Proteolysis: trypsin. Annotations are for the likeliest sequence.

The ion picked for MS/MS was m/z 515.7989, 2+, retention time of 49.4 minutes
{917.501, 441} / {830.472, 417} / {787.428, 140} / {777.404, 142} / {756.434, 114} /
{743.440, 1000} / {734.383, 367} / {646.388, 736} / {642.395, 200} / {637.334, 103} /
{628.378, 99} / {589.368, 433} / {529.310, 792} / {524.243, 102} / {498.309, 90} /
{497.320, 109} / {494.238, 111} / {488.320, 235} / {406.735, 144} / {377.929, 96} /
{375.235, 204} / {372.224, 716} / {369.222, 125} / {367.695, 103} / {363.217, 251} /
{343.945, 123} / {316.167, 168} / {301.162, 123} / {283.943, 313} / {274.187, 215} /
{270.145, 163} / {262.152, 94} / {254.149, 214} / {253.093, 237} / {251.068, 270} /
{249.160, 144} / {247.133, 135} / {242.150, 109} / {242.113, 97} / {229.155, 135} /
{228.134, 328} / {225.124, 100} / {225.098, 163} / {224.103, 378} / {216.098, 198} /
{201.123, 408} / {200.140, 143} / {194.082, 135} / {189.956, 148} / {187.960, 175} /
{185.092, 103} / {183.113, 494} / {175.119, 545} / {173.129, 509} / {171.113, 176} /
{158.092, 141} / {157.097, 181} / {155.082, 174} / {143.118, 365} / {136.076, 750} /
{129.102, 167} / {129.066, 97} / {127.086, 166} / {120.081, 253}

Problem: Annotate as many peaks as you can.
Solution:
internal-PG-28: 127.086
internal-PG: 155.082
internal-SP-28: 157.097
y1-17: 158.092
a2: 173.129
y1: 175.119
b2-18: 183.113
internal-SP: 185.092
b2: 201.123
internal-SPG-18: 224.103
internal-SPG: 242.113
y2: 262.152
b3-18: 270.145
y7-18^2: 363.217
y7^2: 372.224
y3: 375.235
y8-18^2: 406.735
y4: 488.320
y5: 589.368
y6-18: 628.378
y6: 646.388
y7: 743.440
y8: 830.472
y9: 917.501

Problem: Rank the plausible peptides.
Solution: {"LSSPGTLLSR": "confident, 99%"}